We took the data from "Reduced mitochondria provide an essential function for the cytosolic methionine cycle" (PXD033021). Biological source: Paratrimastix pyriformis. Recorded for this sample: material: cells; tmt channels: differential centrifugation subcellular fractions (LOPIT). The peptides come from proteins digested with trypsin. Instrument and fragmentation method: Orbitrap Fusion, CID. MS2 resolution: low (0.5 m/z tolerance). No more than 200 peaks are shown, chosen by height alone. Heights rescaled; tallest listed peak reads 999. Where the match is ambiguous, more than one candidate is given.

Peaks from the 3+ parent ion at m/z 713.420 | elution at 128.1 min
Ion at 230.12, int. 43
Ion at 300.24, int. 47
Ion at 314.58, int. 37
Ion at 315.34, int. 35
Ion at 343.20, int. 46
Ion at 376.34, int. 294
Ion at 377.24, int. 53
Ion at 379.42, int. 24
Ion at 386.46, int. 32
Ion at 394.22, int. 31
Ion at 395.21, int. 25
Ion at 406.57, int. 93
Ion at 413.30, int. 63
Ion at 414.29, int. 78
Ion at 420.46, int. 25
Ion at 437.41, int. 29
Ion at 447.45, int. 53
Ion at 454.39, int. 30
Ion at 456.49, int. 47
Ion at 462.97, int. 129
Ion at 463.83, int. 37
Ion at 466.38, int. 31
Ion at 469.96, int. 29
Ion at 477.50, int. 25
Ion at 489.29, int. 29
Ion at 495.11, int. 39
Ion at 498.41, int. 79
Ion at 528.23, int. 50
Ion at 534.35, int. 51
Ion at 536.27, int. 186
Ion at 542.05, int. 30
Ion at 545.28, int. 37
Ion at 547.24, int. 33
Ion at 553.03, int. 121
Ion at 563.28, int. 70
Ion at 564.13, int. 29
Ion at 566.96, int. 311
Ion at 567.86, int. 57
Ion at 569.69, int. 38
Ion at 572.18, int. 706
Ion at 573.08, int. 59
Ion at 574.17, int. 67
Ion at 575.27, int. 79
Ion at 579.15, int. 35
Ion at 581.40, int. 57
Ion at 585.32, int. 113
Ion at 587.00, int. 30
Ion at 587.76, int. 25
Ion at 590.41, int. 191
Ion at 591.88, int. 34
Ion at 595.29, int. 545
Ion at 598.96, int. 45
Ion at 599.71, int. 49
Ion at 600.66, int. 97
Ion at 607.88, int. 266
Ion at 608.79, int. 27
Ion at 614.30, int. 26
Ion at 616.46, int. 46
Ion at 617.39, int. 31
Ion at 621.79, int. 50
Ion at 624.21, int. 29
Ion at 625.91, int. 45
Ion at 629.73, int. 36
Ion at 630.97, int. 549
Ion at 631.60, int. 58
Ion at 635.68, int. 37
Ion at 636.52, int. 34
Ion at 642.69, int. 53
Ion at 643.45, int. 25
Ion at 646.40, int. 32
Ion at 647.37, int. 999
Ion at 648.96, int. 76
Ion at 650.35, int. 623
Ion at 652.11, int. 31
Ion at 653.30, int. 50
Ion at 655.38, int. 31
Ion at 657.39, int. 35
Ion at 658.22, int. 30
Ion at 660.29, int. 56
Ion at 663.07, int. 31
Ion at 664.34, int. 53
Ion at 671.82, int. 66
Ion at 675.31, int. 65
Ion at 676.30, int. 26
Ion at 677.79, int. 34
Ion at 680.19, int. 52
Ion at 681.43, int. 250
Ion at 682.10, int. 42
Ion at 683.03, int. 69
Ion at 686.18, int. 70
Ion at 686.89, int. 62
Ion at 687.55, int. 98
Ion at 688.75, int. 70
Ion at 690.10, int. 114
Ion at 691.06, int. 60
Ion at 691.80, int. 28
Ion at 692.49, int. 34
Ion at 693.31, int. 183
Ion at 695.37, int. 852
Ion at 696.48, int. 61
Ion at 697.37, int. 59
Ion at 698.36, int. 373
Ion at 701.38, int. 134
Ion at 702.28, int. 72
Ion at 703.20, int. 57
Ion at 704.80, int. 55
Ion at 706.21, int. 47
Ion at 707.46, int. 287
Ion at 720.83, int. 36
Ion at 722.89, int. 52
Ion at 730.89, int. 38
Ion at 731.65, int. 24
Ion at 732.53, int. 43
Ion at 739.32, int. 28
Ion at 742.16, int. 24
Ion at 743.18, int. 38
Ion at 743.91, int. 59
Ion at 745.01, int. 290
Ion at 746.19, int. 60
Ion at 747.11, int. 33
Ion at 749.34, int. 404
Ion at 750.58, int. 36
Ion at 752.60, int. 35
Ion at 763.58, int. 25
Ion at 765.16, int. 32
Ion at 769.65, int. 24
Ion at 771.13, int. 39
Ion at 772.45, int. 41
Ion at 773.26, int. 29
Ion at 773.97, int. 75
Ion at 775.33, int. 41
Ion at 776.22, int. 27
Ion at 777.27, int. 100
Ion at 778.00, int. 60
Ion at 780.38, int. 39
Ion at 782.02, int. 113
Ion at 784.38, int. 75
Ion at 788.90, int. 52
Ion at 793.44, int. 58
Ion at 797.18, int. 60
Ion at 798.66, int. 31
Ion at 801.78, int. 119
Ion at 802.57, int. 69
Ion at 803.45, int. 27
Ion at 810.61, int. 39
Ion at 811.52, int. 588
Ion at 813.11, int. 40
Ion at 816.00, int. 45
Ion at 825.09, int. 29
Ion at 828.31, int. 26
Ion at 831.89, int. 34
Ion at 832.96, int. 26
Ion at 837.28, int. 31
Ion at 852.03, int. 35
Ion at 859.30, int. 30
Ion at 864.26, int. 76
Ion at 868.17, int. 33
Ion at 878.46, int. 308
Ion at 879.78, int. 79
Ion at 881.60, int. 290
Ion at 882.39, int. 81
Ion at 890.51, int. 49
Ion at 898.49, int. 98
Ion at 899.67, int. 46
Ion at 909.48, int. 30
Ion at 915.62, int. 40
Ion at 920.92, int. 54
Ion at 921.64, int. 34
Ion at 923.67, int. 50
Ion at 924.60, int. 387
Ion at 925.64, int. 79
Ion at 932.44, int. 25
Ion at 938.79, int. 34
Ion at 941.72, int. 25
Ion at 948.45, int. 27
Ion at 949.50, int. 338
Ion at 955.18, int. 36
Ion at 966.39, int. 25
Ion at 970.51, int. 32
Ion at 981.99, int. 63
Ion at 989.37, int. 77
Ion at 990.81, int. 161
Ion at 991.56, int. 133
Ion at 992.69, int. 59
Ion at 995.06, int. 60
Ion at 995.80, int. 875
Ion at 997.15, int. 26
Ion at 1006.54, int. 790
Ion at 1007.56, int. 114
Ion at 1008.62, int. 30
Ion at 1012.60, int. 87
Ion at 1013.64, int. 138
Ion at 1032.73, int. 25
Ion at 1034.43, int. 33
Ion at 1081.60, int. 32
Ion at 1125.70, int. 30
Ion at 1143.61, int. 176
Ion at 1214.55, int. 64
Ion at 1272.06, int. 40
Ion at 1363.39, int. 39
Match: [+229.1629]-IIEILIAHGAEVNC[+57.0215]K[+229.1629] (confidence 99%)
Mods: a TMT 6/10/11-plex tag on the N-terminus, carbamidomethylation on C14 and a TMT 6/10/11-plex tag on K15 | Calculated mass: 2137.2335 Da | Share of listed intensity explained: 52% | Bonds covered: 13 of 14 | Source protein: Ankyrin repeat (PAPYR_7737, A0ABQ8UHX5) | Position in protein: 228-242 | Organism: Paratrimastix pyriformis
Identified fragments:
  343.20 b1
  376.34 y1
  377.24 y1 M+1
  462.97 b6++
  536.27 y2
  566.96 b8++
  572.18 y8++
  585.32 b3
  595.29 b9++
  607.88 y9++
  630.97 b10++
  650.35 y3
  681.43 b4-NH3
  695.37 b11++
  698.36 b4
  707.46 p-H2O+++
  745.01 b12++
  749.34 y4
  777.27 y12++
  801.78 b13++
  811.52 b5
  878.46 y5
  898.49 y14++
  924.60 b6
  925.64 b6 M+1
  949.50 y6
  995.80 b7
  1006.54 y7
  1007.56 y7 M+1
  1143.61 y8